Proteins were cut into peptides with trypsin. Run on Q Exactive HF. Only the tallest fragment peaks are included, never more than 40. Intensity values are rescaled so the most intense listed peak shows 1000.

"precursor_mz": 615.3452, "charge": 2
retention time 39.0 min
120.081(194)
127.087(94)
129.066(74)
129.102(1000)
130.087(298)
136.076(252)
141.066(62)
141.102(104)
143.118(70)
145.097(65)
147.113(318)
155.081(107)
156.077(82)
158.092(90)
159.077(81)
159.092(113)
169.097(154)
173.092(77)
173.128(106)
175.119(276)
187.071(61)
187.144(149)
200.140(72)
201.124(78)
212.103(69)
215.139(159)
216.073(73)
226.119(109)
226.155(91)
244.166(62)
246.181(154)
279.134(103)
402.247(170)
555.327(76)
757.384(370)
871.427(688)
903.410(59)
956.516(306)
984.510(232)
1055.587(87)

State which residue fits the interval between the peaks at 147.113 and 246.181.
The residue mass of valine (V) is 99.068, which matches the gap of 99.068.

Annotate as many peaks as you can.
[(147.113, "y1 +K"), (246.181, "y2 +V"), (187.071, "b2 +AD"), (555.327, "b5 +RVI"), (757.384, "b7 +SD"), (871.427, "b8 +N"), (984.510, "b9 +L"), (129.102, "y1-H2O"), (130.087, "y1-NH3"), (159.077, "a2"), (956.516, "a9")]

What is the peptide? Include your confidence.
ADRVISDNLVK
Posterior probability: 99%

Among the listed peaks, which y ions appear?
y1 and y2.